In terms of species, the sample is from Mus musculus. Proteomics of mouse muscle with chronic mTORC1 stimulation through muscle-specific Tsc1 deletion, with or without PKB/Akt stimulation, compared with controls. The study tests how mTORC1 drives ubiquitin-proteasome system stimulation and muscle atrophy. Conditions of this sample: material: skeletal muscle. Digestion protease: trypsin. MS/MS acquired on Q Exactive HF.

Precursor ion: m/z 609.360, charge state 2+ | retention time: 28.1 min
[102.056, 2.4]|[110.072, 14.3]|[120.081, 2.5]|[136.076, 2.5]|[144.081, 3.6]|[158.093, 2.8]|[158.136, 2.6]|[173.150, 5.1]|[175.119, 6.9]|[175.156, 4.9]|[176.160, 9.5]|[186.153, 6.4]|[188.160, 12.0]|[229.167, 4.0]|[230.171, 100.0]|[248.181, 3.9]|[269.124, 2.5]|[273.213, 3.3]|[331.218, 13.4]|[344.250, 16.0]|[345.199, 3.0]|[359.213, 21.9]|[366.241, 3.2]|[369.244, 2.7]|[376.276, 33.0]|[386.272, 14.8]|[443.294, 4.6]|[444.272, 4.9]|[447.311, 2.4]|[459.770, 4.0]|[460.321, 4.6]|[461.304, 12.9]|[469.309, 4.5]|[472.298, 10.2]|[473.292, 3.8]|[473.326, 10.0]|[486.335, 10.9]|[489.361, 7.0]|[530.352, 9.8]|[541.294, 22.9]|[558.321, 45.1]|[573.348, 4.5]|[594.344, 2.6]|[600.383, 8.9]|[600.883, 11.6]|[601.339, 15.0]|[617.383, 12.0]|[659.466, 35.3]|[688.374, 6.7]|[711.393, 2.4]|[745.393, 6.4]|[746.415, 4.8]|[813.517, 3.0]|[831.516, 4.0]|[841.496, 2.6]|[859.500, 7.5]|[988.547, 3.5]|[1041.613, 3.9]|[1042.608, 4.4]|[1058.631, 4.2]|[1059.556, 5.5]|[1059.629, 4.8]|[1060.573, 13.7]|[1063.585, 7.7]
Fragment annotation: y1 = 376.276, y2 = 473.326, y3 = 530.352, y4 = 617.383, y6 = 859.500, b1 = 359.213, b2 = 472.298, b3 = 601.339, b4 = 688.374, b5 = 745.393, y6-H2O = 841.496, a1 = 331.218, a3 = 573.348, imm. E = 102.056, cleaved tag = 230.171
Suggested sequence: [+229.1629]-ELESGPK[+229.1629] [strong, 90%]
PTMs: a TMT 6/10/11-plex tag on the N-terminus and a TMT 6/10/11-plex tag on K7
Elemental formula: C48[13C]8H94N10[15N]2O17
Intensity explained: 41%
Backbone bonds with an ion: 6 of 6
Precursor neutral mass: 1216.705 Da